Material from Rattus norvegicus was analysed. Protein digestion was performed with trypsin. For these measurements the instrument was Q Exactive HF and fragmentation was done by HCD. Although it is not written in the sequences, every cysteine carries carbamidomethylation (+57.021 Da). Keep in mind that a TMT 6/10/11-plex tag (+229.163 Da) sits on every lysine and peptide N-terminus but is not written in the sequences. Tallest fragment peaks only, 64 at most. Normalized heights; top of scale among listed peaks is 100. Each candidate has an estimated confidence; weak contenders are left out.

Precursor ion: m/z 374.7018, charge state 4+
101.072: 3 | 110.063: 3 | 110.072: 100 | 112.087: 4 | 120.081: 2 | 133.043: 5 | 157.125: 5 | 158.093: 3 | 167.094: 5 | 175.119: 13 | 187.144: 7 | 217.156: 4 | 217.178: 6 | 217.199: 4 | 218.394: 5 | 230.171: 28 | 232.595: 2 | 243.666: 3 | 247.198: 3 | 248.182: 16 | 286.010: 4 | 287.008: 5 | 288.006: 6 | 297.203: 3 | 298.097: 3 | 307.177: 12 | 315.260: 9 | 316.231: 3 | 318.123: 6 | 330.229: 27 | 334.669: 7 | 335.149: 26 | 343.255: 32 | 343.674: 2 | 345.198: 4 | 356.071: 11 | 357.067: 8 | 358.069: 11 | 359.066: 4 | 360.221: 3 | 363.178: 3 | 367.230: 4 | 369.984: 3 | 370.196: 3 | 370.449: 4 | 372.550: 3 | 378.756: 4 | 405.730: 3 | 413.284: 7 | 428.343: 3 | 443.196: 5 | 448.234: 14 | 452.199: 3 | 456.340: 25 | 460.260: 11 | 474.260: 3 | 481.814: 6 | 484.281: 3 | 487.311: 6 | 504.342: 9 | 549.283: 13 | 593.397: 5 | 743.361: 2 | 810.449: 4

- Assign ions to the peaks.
  Imm-H = 110.072, Imm-R-NH3 = 112.087, Imm-C(cam) = 133.043, y1-NH3 = 158.093, y1 = 175.119, whole tag = 230.171, b3^2 = 297.203, int HC = 298.097, a1 = 315.260, y2-NH3 = 318.123, y5-H2O^2 = 334.669, y2 = 335.149, b1 = 343.255, y5^2 = 343.674, y6-H2O^2 = 363.178, prec-H2O^4 = 370.196, prec-NH3^4 = 370.449, b5^2 = 405.730, a2 = 428.343, y7-H2O^2 = 443.196, y3 = 448.234, y7^2 = 452.199, b2 = 456.340, b6^2 = 474.260, y4 = 549.283, b3 = 593.397, y6 = 743.361, b5 = 810.449

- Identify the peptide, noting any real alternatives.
  1. LLHCGHTICR	99%

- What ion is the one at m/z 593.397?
  mz=593.397; ion=b3; description=the first 3 residues (LLH), charge 1+

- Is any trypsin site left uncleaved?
  None were missed.